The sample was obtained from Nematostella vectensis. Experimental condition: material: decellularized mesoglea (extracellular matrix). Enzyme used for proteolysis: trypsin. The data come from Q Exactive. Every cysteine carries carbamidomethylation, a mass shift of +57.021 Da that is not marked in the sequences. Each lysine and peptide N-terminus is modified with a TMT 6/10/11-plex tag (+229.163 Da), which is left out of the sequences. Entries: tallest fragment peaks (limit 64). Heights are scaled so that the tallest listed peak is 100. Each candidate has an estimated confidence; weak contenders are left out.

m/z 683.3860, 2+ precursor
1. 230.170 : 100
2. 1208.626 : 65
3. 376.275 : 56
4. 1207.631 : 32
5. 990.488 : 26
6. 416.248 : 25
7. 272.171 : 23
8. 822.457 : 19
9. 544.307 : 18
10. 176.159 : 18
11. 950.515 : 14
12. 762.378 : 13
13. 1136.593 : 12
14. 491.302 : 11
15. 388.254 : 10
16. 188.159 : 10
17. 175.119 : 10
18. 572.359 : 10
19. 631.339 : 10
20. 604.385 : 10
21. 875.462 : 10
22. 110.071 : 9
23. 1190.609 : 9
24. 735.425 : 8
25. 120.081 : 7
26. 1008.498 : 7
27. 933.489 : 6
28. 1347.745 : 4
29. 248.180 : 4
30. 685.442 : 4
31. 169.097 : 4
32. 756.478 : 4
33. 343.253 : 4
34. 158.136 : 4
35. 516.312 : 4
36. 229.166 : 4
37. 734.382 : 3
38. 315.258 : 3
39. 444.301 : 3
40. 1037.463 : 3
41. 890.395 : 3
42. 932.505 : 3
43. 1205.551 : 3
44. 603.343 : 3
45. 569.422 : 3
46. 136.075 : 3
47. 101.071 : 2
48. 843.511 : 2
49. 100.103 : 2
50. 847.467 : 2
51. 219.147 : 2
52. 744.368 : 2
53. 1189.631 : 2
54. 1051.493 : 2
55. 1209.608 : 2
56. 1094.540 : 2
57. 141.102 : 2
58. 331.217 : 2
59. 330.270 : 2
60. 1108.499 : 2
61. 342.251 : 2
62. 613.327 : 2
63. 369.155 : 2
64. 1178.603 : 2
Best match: WQSMLDK
Est. probability: 0.99
Next best: n/a
Modifications: only the fixed ones; Molecular formula: C56[13C]8H102N12[15N]2O16S; Precursor mass error: +3.4 ppm; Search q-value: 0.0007; Neutral mass: 1364.757 Da; Order taken from the database: none
Assigned peaks: {"y1": 376.275, "y2": 491.302, "y3": 604.385, "y4": 735.425, "y5": 822.457, "y6": 950.515, "b1": 416.248, "b2": 544.307, "b3": 631.339, "b4": 762.378, "b5": 875.462, "b6": 990.488, "y6-18": 932.505, "y6-17": 933.489, "b3-18": 613.327, "b4-18": 744.368, "a1": 388.254, "a2": 516.312, "a3": 603.343, "a4": 734.382, "a5": 847.467, "immonium Q": 101.071, "whole tag": 230.170}